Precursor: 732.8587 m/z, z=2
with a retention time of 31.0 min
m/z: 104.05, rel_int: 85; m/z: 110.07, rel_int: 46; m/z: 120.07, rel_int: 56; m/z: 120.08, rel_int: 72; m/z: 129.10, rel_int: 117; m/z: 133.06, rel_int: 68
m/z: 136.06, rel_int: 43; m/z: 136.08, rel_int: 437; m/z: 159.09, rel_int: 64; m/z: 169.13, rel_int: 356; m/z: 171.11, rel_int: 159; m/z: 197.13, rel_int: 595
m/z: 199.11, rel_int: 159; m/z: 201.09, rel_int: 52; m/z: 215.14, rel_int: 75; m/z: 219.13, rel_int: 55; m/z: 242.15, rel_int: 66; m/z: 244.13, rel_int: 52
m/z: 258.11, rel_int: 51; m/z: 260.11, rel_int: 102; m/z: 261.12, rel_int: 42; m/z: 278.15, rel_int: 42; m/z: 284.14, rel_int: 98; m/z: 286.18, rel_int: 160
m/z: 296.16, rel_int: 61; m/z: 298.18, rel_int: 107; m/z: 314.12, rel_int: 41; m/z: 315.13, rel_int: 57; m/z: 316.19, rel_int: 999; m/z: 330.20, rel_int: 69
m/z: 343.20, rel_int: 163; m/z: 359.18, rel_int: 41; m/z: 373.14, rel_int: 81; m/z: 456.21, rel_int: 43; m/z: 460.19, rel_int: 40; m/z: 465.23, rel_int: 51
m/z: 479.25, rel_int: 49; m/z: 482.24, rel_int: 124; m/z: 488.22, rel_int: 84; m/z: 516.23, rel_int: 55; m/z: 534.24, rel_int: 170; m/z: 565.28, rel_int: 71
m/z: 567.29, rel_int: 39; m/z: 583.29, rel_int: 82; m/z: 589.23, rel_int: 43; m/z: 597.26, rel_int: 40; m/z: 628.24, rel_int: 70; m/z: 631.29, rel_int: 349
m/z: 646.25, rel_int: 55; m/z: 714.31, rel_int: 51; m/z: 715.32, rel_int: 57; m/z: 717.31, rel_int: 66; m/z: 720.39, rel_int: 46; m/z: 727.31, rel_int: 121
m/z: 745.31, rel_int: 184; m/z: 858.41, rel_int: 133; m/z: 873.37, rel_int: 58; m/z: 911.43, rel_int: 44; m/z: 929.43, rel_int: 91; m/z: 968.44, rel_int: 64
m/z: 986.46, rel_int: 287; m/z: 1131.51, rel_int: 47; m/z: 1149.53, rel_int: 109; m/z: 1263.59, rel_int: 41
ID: EAMQEGVLAGYPVT (0.99)
PTMs: none; Molecular formula: C64H101N15O22S; Monoisotopic mass: 1463.6966 Da; Mass error: +4.2 ppm; Intensity explained: 60%; Bonds covered: 11 of 13; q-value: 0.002; Precursor neutral mass: 1463.703 Da
Ion assignments:
104.05	imm. M
120.07	y1+
136.08	imm. Y
169.13	int. PV-CO
197.13	int. PV
201.09	b2+
219.13	y2+
242.15	int. LAG
258.11	int. QE
260.11	int. MQ
261.12	int. YP
298.18	y3-H2O+
314.12	b3-H2O+
315.13	int. QEG
316.19	y3+
460.19	b4+
479.25	y4+
589.23	b5+
628.24	b6-H2O+
646.25	b6+
720.39	y7+
727.31	b7-H2O+
745.31	b7+
858.41	b8+
911.43	b9-H2O+
929.43	b9+
968.44	b10-H2O+
986.46	b10+
1131.51	b11-H2O+
1149.53	b11+

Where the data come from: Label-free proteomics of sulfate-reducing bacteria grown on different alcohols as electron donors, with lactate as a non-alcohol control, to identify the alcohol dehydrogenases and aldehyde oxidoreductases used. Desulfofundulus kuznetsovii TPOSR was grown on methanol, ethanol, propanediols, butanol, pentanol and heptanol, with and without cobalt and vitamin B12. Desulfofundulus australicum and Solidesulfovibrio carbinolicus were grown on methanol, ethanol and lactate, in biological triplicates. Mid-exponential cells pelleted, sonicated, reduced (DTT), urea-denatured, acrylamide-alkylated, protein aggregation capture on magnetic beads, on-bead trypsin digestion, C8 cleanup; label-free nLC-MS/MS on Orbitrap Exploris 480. Recorded for this sample: organism: Desulfofundulus kuznetsovii; strain: TPOSR; material: cells; genotype: wild type; treatment: electron donor: lactate (control); dose: 20 mM; time: mid-exponential phase; setting: 55 °C. Enzyme: trypsin. Run on Orbitrap Exploris 480, fragmented with HCD.